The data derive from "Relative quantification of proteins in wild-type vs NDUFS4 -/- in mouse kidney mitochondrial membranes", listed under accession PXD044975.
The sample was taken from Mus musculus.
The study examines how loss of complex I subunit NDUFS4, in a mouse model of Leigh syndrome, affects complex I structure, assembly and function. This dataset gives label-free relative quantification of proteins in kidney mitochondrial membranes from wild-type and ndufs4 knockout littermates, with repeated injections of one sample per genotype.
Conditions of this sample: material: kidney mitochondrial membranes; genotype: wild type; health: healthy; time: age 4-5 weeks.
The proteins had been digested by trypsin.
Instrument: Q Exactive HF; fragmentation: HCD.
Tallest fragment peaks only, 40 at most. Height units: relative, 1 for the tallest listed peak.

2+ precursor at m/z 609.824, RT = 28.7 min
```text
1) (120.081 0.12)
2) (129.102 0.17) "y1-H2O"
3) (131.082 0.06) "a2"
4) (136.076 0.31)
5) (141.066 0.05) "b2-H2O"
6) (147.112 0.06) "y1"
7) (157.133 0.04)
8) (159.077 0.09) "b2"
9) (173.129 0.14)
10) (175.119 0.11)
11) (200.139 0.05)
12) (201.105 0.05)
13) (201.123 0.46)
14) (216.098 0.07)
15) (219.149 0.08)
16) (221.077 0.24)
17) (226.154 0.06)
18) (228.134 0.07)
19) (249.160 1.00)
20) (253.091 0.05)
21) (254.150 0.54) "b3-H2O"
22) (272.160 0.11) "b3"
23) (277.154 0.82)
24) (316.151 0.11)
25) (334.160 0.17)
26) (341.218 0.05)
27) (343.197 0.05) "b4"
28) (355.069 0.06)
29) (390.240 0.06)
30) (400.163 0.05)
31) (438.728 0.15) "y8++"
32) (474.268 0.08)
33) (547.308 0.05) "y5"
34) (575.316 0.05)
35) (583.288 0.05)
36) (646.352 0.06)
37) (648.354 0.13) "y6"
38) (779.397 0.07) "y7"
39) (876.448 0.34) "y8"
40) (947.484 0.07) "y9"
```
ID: GTIAPMTGTIEK (99%)
Molecular formula: C52H91N13O18S; From protein: Methylcrotonoyl-CoA carboxylase subunit alpha, mitochondrial (Mccc1, Q99MR8); Position in protein: 644-655; Peptide ends: one end was not made by the enzyme